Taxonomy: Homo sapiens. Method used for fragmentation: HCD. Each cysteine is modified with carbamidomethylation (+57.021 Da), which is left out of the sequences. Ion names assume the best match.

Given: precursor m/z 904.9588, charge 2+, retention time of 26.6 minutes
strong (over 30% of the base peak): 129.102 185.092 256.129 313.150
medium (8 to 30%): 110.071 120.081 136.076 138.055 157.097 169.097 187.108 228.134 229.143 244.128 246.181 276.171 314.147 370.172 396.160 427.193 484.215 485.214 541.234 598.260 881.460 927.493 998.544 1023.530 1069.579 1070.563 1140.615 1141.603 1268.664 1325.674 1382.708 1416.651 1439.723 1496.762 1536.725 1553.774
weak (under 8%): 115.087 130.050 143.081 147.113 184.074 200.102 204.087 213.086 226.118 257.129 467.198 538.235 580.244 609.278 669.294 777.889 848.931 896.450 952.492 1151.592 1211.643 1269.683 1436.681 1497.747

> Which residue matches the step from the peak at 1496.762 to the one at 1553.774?
The gap equals 57.012 and corresponds to glycine (G), which has a residue mass of 57.021.

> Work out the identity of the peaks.
115.087 → internal AA-CO
120.081 → F immonium
136.076 → Y immonium
143.081 → internal AA
157.097 → a2
185.092 → b2
200.102 → internal AAG
228.134 → a3
246.181 → y2
256.129 → b3
276.171 → internal FK
313.150 → b4
370.172 → b5
427.193 → b6
484.215 → b7
541.234 → b8
580.244 → b9-H2O
598.260 → b9
669.294 → b10
896.450 → precursor-NH3++
927.493 → y8
998.544 → y9
1069.579 → y10
1140.615 → y11
1211.643 → y12
1268.664 → y13
1325.674 → y14
1382.708 → y15
1416.651 → b18
1439.723 → y16
1496.762 → y17
1553.774 → y18

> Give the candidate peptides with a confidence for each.
[Acetyl]-AAAGGGGGGAAAAGRAYSFKV
Posterior probability: 0.99

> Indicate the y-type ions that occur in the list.
y2, y8, y9, y10, y11, y12, y13, y14, y15, y16, y17 and y18.

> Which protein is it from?
Ras-related protein Rab-21 (RAB21, Q9UL25), residues 2 to 22.